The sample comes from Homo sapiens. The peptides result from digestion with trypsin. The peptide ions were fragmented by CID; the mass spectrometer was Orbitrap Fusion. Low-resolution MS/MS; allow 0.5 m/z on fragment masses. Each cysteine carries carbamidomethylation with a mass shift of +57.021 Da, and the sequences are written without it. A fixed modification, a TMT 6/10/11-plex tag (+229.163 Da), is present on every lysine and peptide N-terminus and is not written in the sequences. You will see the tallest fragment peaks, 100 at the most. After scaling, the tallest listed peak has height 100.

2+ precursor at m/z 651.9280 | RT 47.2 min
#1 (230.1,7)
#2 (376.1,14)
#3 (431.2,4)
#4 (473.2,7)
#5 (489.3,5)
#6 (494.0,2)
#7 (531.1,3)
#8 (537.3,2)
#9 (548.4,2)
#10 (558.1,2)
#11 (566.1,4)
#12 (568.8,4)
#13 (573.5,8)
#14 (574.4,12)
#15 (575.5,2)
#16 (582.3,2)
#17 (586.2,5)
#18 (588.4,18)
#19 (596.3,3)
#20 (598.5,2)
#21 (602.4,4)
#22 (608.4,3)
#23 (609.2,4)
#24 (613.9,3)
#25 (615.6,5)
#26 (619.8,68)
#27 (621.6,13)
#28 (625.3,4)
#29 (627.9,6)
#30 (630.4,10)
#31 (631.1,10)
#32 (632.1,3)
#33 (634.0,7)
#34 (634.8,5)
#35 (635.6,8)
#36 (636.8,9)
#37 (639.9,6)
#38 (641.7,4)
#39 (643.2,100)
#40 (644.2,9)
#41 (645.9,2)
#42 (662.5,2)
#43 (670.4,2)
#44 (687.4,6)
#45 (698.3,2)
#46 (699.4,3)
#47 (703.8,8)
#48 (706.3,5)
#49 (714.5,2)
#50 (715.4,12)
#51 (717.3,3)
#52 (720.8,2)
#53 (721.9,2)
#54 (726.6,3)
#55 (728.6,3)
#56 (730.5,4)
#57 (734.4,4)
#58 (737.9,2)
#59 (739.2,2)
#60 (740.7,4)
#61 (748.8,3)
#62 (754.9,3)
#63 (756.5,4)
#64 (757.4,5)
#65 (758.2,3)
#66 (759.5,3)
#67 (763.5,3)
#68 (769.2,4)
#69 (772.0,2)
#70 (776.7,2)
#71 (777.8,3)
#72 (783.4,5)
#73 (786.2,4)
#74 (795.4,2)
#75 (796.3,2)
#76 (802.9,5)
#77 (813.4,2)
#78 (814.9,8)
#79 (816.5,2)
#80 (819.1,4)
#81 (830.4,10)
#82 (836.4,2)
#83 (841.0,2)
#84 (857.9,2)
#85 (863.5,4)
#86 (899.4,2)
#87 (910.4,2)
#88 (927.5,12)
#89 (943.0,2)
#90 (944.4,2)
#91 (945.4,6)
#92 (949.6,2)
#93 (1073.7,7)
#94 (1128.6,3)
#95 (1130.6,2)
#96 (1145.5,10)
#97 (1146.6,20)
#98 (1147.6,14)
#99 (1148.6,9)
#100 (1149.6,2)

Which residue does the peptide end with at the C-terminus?
Residue: lysine (K).

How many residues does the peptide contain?
It contains 7 residues.

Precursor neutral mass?
From (m/z − 1.00728) × 2 we get 1301.841 Da.

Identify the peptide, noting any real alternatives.
SRIEVLK
Assignment confidence: confident, 98%
Other contenders: none in contention

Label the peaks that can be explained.
precursor-H2O^2+ (643.2); y3 (588.4); y1 (376.1); b4 (715.4); b6 (927.5); y5 (830.4); b2 (473.2); a4 (687.4); y2 (489.3); y4-H2O (699.4); y4 (717.3); y5-NH3 (813.4); b4-NH3 (698.3)